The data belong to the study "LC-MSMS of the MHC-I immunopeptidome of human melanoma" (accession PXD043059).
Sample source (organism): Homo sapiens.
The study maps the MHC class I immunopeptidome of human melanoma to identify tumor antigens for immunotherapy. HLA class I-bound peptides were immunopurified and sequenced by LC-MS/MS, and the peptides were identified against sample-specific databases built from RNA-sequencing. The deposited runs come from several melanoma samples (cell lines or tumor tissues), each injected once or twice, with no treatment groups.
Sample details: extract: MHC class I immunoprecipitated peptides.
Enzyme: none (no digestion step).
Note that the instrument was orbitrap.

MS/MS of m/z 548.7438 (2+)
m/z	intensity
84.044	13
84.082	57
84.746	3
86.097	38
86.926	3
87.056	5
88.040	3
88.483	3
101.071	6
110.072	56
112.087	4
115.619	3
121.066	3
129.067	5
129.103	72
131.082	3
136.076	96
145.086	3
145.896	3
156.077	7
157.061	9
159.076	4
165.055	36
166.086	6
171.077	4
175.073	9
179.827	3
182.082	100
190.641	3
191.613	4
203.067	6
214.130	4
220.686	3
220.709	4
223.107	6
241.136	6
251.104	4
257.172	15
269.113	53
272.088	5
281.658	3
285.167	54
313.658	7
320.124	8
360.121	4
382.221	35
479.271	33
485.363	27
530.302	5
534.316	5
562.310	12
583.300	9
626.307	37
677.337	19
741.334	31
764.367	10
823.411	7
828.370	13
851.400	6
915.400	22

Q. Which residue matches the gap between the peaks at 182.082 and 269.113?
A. The separation is 87.031, consistent with serine (S) at residue mass 87.032.

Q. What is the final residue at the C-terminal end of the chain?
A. Y = tyrosine.

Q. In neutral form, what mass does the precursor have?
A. 1095.473 Da, calculated as (m/z − 1.00728) × 2.

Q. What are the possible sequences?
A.
- RGAPPM[Oxidation]DSSY	very high, 99%

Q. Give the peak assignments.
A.
imm(D) 88.040
internal-GA-CO 101.071
imm(R-NH3) 112.087
internal-GA 129.067
imm(Y) 136.076
internal-SS-H2O 157.061
internal-SS 175.073
y1+ 182.082
internal-DS 203.067
b2+ 214.130
y2-H2O+ 251.104
a3+ 257.172
y2+ 269.113
b3+ 285.167
b6++ 313.658
internal-PM[Oxidation]D 360.121
b4+ 382.221
b5+ 479.271
b6-CH4SO+ 562.310
b6+ 626.307
b7-CH4SO+ 677.337
b7+ 741.334
b8-CH4SO+ 764.367
b8+ 828.370
b9-CH4SO+ 851.400
b9+ 915.400

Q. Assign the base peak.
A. m/z 182.082 is y1+: the last residue (Y), charge 1+.